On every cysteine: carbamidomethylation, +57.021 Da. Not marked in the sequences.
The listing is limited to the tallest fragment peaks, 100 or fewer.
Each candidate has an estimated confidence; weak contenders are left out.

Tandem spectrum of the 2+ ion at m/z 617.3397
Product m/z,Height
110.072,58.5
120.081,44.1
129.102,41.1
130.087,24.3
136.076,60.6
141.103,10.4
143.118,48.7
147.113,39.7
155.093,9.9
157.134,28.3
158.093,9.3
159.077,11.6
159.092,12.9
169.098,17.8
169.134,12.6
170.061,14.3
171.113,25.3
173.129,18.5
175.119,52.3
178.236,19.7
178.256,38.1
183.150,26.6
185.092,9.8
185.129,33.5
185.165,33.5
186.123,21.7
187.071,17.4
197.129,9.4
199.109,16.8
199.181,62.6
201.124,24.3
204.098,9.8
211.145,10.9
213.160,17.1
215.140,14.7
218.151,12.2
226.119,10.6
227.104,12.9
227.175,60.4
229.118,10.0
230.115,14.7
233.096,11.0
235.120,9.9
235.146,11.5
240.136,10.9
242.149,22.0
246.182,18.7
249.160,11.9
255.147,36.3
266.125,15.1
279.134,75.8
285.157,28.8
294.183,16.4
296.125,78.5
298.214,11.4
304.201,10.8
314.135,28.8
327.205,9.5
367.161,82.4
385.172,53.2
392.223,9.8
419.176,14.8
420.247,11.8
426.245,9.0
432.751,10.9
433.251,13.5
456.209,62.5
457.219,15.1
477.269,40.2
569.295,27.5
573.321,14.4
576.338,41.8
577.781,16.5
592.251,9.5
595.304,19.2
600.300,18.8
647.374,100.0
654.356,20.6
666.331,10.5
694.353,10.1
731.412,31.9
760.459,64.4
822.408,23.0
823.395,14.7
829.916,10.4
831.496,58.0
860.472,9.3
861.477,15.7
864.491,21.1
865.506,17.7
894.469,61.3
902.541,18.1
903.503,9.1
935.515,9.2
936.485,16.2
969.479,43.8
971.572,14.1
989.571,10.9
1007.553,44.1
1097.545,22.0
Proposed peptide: LALLEADVN[Deamidated]FK
Match probability: 0.65
Other contenders: none in contention
Observed mass: 1232.665 Da
Explained peaks: 147.113: y1 +K, 294.183: y2 +F, 694.353: y6, 823.395: y7 +E, 936.485: y8 +L, 185.129: b2 +LA, 298.214: b3 +L, 129.102: y1-H2O, 130.087: y1-NH3, 157.134: a2, 120.081: immonium F

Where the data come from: Biological source: Moorella thermoacetica ATCC 39073. Experimental condition: strain: ATCC 39073. The digestion used trypsin. Instrument and fragmentation method: Orbitrap Fusion Lumos, HCD.